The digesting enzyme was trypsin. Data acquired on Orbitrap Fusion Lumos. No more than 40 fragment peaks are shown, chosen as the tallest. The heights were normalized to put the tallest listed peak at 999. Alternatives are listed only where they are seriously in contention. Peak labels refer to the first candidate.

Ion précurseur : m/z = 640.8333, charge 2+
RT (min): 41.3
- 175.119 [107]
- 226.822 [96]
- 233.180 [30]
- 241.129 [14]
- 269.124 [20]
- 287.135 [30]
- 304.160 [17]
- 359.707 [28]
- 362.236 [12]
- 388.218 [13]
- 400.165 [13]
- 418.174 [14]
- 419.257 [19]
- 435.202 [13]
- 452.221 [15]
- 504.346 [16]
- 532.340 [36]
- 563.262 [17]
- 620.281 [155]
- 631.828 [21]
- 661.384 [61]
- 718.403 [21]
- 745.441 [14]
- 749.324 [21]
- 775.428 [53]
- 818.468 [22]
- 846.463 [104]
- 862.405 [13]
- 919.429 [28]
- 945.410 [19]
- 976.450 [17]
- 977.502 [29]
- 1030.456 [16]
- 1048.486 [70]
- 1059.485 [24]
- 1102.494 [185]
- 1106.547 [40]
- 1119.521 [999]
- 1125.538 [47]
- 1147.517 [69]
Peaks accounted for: y6 (620.281); y1 (175.119); b7 (846.463); b4 (661.384); b6 (775.428); b9 (1106.547); b3 (532.340); y2-NH3 (287.135); b8 (977.502); y9 (919.429); a7 (818.468); parent-H2O 2+ (631.828); b5 (718.403); y7 (749.324); b2 (419.257); y2 (304.160); y5 (563.262); a3 (504.346); y3-NH3 (418.174); y8 (862.405); y3 (435.202); b1 (362.236)
Interpretation: [TMTpro]-GGLEGGAMER 0.99
PTMs: a TMTpro tag on the N-terminus
Elemental formula: C46[13C]7H90N14[15N]2O18S
Monoisotopic mass: 1279.6515 Da
Mass error: +0.4 ppm
Matched intensity: 33%
Backbone bonds with an ion: 9 of 9
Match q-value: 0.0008
Observed mass: 1279.652 Da